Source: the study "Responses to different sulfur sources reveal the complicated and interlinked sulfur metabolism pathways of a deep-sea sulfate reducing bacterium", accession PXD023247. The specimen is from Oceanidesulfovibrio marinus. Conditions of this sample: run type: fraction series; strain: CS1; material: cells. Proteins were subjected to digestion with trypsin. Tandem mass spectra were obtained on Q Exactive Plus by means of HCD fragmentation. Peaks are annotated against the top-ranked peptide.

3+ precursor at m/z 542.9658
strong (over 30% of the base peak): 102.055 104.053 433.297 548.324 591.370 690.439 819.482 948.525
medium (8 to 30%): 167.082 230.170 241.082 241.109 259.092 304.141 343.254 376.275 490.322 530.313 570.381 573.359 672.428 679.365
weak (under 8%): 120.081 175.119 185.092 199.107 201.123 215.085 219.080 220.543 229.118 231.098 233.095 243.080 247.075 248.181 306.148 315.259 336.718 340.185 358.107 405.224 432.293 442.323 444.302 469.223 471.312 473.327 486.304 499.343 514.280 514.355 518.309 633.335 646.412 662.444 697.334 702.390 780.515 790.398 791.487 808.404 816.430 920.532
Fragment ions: 102.055 = imm(E) | 104.053 = imm(M) | 120.081 = imm(F) | 201.123 = internal TV | 219.080 = internal MD-CO | 229.118 = internal VE | 230.170 = intact tag | 231.098 = internal EE-CO | 241.082 = internal EE-H2O | 247.075 = internal MD | 259.092 = internal EE | 315.259 = a1 | 340.185 = y4++ | 343.254 = b1 | 376.275 = y1 | 433.297 = y2 | 490.322 = b2 | 530.313 = y3-H2O | 548.324 = y3 | 573.359 = b3-H2O | 591.370 = b3 | 662.444 = a4 | 672.428 = b4-H2O | 679.365 = y4 | 690.439 = b4 | 790.398 = y5-H2O | 791.487 = a5 | 808.404 = y5 | 819.482 = b5 | 920.532 = a6 | 948.525 = b6
Peptide call: [TMT6plex]-IFTVEEMDGK[TMT6plex]
Estimated probability: 99%
Molecular formula: C67[13C]8H121N13[15N]2O22S
Theoretical neutral mass: 1625.8740 Da
Cleavages seen: 9 of 9
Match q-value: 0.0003
Precursor neutral mass: 1625.876 Da